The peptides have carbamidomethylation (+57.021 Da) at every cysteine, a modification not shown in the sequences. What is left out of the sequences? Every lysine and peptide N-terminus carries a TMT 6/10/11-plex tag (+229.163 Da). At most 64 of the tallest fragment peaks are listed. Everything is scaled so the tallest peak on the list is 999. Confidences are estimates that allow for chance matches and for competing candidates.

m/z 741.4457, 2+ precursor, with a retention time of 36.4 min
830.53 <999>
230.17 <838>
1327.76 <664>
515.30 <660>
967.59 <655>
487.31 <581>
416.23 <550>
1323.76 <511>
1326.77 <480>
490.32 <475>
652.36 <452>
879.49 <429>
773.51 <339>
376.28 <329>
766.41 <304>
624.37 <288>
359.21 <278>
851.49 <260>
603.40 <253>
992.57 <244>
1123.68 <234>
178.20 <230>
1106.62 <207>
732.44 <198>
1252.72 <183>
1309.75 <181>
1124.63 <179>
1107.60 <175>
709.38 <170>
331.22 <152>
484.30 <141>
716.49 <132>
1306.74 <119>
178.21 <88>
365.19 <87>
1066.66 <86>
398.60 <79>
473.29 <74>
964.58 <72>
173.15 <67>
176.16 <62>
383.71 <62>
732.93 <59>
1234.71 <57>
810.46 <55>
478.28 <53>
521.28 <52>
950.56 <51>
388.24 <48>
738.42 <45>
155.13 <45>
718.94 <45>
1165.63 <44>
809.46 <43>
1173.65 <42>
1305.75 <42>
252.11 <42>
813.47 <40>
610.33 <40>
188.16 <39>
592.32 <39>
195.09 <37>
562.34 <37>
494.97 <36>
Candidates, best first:
  EGVHGGLINK [99%]
Formula: C60[13C]8H114N16[15N]2O18
Theoretical neutral mass: 1480.8768 Da
Precursor error: +0.1 ppm
Backbone bonds with an ion: 9 of 9
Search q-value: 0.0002
Species: Mus musculus
Assigned peaks: internal HG (195.09); whole tag (230.17); internal HGG (252.11); a1 (331.22); b1 (359.21); internal HGGL (365.19); y1 (376.28); b6++ (383.71); a2 (388.24); b2 (416.23); y2-NH3 (473.29); y7++ (484.30); a3 (487.31); y2 (490.32); b3 (515.30); y9++ (562.34); y3 (603.40); a4 (624.37); b4 (652.36); b5 (709.38); y4 (716.49); prec-H2O++ (732.44); prec-NH3++ (732.93); b6 (766.41); y5 (773.51); y6 (830.53); a7 (851.49); b7 (879.49); y7-NH3 (950.56); a8 (964.58); y7 (967.59); b8 (992.57); y8 (1066.66); b9 (1106.62); y9 (1123.68)

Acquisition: Species sampled: Mus musculus. Sample details: run type: fraction series; material: liver; genotype: Hlcs floxed; time: 24 h fasted; tmt mix: eGFP-injected control and iCre-injected Hlcs liver knockout; fraction: 4. The proteins had been digested by trypsin. Setup: Orbitrap Fusion Lumos, HCD.